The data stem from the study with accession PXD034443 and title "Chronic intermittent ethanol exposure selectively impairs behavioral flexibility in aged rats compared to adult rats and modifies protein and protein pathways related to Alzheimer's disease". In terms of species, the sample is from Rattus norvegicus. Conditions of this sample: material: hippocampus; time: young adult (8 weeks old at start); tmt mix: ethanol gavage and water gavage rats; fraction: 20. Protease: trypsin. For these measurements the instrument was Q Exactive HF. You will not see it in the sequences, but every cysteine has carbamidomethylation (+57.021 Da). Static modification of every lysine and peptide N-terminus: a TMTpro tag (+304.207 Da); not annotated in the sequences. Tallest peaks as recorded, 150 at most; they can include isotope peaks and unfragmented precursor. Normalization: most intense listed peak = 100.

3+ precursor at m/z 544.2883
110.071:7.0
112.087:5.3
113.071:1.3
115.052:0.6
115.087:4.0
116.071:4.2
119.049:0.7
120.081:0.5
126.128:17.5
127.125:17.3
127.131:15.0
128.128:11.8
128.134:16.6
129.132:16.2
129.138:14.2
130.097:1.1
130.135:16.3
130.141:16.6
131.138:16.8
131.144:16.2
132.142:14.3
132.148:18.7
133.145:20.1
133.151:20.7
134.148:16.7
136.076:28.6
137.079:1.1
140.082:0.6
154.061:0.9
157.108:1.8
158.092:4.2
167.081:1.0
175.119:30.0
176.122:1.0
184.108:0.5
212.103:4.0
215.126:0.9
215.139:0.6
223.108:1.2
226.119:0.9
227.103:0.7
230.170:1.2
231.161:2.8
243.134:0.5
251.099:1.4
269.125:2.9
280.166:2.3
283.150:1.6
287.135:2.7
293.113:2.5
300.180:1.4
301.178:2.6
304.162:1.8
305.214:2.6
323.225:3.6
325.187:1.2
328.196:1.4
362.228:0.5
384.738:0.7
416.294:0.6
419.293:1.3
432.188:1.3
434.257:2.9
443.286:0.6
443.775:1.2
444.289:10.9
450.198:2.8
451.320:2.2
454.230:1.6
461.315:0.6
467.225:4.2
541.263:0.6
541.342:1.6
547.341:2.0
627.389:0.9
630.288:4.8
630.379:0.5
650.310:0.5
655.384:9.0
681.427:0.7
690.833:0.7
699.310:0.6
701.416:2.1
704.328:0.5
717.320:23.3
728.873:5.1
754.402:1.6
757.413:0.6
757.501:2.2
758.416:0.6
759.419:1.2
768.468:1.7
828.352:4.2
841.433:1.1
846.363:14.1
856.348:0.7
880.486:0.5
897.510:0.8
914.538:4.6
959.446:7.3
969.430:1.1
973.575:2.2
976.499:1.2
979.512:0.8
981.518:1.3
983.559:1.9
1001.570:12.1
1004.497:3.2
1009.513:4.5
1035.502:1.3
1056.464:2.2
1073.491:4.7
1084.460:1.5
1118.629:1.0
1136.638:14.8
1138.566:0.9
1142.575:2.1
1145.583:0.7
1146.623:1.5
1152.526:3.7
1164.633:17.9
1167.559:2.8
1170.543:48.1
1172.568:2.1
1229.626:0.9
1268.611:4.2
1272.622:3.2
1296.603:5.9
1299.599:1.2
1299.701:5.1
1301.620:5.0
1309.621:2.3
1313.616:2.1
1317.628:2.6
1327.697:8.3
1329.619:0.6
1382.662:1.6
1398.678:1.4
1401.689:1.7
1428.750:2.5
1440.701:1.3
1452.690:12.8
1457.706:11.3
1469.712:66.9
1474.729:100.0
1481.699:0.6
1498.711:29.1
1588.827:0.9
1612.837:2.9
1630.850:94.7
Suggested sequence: RPNLESYYER
Probability correct: 0.99
Modified residues: only the fixed ones
Molecular formula: C66[13C]7H112N18[15N]2O22
Calculated mass: 1629.8436 Da
Bond coverage: 9 of 9
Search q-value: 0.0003
Protein's organism: Rattus norvegicus
Peak identities:
mz,ion
175.119,y1
304.162,y2
467.225,y3
630.288,y4
717.320,y5
846.363,y6
959.446,y7
1073.491,y8
1170.543,y9
461.315,b1
231.161,b1²⁺
914.538,b5
1001.570,b6
1164.633,b7
1327.697,b8
728.873,b9²⁺
157.108,y1-H2O
158.092,y1-NH3
287.135,y2-NH3
450.198,y3-NH3
699.310,y5-H2O
828.352,y6-H2O
1056.464,y8-NH3
1152.526,y9-H2O
541.342,b2-NH3
655.384,b3-NH3
328.196,b3-NH3²⁺
768.468,b4-NH3
384.738,b4-NH3²⁺
897.510,b5-NH3
983.559,b6-H2O
1146.623,b7-H2O
973.575,a6
1136.638,a7
1299.701,a8
1630.850,parent
325.187,int. PNL
454.230,int. PNLE
541.263,int. PNLES
704.328,int. PNLESY
112.087,imm R-NH3
136.076,imm Y
305.214,cleaved tag
126.128,reporter ion
127.125,reporter ion
127.131,reporter ion
128.128,reporter ion
128.134,reporter ion
129.132,reporter ion
129.138,reporter ion
130.135,reporter ion
130.141,reporter ion
131.138,reporter ion
131.144,reporter ion
132.142,reporter ion
132.148,reporter ion
133.145,reporter ion
133.151,reporter ion
134.148,reporter ion
137.079,imm Y M+1
176.122,y1 M+1